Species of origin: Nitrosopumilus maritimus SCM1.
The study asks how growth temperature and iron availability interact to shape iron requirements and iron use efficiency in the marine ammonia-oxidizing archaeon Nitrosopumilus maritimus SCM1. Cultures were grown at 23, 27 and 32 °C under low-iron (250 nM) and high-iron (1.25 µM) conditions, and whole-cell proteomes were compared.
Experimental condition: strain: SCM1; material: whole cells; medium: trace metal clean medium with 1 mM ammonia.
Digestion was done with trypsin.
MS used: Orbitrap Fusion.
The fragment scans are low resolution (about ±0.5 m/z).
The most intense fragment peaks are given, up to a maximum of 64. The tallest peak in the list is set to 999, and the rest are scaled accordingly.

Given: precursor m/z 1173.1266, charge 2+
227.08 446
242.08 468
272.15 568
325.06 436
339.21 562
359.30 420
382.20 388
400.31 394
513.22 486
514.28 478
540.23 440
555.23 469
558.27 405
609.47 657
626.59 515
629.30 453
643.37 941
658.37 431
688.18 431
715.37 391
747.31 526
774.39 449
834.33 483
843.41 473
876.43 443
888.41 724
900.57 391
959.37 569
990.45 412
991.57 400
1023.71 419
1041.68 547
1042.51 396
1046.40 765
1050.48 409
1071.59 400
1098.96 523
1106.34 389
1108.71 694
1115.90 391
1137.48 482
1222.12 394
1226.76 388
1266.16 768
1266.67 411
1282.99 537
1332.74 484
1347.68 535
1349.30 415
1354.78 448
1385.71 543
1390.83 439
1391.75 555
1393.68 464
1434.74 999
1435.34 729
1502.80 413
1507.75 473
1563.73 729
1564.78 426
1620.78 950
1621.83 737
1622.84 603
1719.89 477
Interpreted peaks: 1332.74 (y12) | 1563.73 (y15 +GSS) | 1620.78 (y16 +G) | 1719.89 (y17 +V) | 242.08 (b3 +IGA) | 400.31 (b5 +SA) | 513.22 (b6 +I) | 382.20 (b5-18) | 1564.78 (y15 iso1) | 1621.83 (y16 iso1)
Top candidate: IGASAILVGGSSATDQIEMAQVVK
Probability: 90%
Other contenders: none in contention
PTMs: none; Monoisotopic mass: 2344.2308 Da; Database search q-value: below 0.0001; Protein match: Geranylgeranylglyceryl phosphate synthase (Nmar_1795, A9A3Z1); Protein's organism: Nitrosopumilus maritimus; Measured neutral mass: 2344.239 Da; Order not shown by the fragments: I1-A3, S4-A5, G10-S12, A13-K24